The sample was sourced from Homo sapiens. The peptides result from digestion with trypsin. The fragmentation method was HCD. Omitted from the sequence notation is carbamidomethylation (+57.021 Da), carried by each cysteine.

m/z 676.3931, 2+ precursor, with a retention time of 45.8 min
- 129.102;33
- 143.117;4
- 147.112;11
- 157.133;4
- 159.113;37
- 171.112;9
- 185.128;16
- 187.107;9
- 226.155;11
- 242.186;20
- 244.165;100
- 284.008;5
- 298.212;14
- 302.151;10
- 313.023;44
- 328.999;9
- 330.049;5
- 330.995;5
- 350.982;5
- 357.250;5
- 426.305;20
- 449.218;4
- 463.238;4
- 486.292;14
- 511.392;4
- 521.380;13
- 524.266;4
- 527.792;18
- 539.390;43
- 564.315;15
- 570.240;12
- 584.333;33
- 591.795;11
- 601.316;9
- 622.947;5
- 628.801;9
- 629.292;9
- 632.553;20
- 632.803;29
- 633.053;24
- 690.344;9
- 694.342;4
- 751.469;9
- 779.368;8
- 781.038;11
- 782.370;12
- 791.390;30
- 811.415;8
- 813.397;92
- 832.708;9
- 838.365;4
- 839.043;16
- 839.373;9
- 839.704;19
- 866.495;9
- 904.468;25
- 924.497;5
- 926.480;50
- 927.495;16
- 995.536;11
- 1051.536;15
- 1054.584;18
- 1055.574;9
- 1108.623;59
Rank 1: LAIKLPDDQ[+0.9840]IPK
Confidence in the match: 0.99
Alternatives: none found
Modifications: deamidation on Q9; Formula: C62H106N14O19; Monoisotopic mass: 1350.7759 Da; Precursor error: -3.1 ppm; Intensity explained: 56%; Organism: Homo sapiens; Precursor neutral mass: 1350.772 Da; Order not shown by the fragments: L1-A2, P6-D7
What each peak is: 129.10 (y1-H2O) | 147.11 (y1) | 157.13 (a2) | 185.13 (b2) | 226.16 (y2-H2O) | 242.19 (int IK) | 244.17 (y2) | 298.21 (b3) | 357.25 (y3) | 426.31 (b4) | 486.29 (y4) | 511.39 (a5) | 521.38 (b5-H2O) | 527.79 (y9++) | 539.39 (b5) | 570.24 (int PDDQ[+0.9840]I) | 584.33 (y10++) | 601.32 (y5) | 751.47 (b7) | 813.40 (y7) | 866.50 (b8) | 926.48 (y8) | 995.54 (b9) | 1054.58 (y9) | 1108.62 (b10)